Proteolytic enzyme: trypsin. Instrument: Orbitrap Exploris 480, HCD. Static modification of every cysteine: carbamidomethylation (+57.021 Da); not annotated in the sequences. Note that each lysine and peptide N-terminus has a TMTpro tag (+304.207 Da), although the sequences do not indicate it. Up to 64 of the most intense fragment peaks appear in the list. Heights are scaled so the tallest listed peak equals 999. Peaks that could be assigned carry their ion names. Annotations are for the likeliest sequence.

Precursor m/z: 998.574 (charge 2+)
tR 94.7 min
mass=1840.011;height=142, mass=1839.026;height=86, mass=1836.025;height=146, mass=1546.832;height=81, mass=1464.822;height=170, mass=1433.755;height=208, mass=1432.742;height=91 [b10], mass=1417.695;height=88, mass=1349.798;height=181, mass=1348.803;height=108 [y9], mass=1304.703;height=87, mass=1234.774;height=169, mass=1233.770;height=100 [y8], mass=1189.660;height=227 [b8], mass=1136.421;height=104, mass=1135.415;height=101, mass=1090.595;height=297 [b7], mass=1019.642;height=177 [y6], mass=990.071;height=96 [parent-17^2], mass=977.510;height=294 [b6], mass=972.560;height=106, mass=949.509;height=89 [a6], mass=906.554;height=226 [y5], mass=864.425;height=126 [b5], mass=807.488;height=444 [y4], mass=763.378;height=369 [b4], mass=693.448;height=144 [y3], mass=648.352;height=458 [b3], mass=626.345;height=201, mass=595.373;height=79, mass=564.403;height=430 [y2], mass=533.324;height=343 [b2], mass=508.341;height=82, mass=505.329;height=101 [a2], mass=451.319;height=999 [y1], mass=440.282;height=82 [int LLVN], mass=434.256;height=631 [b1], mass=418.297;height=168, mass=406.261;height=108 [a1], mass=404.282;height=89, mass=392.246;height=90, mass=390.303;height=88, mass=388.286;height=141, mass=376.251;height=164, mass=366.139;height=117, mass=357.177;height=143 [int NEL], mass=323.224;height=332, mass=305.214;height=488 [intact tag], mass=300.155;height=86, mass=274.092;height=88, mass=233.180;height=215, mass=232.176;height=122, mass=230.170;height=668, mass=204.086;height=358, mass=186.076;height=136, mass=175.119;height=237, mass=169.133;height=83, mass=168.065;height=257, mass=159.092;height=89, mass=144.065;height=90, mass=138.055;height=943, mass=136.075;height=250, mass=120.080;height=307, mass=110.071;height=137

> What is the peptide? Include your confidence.
* EVN[+0.9840]DTLLVNELK: secure

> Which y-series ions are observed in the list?
y1, y2, y3, y4, y5, y6, y8 and y9.

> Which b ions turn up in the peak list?
b1, b2, b3, b4, b5, b6, b7, b8 and b10.

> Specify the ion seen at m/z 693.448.
It is y3 at m/z 693.448: the last 3 residues (ELK), charge 1+.

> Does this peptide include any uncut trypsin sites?
No.